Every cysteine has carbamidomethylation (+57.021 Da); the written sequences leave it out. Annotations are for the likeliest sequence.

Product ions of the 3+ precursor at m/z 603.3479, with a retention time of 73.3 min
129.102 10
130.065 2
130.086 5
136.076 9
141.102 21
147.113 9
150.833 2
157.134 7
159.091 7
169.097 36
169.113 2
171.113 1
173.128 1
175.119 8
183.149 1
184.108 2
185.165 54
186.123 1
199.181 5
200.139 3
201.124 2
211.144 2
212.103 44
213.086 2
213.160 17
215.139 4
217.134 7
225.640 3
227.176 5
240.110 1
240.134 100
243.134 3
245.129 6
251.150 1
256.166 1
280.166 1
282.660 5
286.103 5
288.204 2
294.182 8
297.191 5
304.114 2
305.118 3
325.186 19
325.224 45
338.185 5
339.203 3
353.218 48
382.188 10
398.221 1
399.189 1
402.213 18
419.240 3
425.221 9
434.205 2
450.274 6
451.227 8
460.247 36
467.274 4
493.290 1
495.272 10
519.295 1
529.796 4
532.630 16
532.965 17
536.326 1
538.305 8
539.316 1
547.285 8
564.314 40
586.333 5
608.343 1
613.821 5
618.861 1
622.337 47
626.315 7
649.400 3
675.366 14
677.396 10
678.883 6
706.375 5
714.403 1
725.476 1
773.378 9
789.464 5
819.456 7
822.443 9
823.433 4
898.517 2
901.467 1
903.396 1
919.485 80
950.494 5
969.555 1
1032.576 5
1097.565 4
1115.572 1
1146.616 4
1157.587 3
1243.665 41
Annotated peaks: 240.134: internal PAA, 919.485: y7, 185.165: a2, 353.218: internal PAAI, 622.337: y10++, 1243.665: y10, 564.314: internal PAAIPN, 460.247: y7++, 325.186: internal IPN, 532.965: y14+++ iso1, 213.160: b2, 532.630: y14+++, 675.366: y5, 495.272: internal IPFH, 129.102: y1-H2O, 382.188: internal PFH, 147.113: y1, 773.378: internal PFHIMF, 425.221: y3, 822.443: y6, 294.182: y2, 538.305: y4, 626.315: internal PFHIM, 450.274: internal PAAIP, 678.883: y11++, 613.821: y10-NH3++, 338.185: y5++, 1032.576: y8, 130.086: y1-NH3, 1146.616: y9, 339.203: internal VPAA, 398.221: internal FHI, 256.166: internal AAI, 714.403: y12++
Candidates, best first:
1. LVPAAIPNIPFHIMFK | almost certain
Mods: none
Theoretical neutral mass: 1807.0219 Da
Matched intensity: 64%
Bonds covered: 13 of 15
Measured neutral mass: 1807.022 Da
Order taken from the database: L1-V2, P3-A4

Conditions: Sample species: Psylliodes chrysocephalus. Recorded for this sample: material: whole body, adult females (pool of 4). Digestion of the proteins employed trypsin. Spectra from Q Exactive, fragmentation method HCD.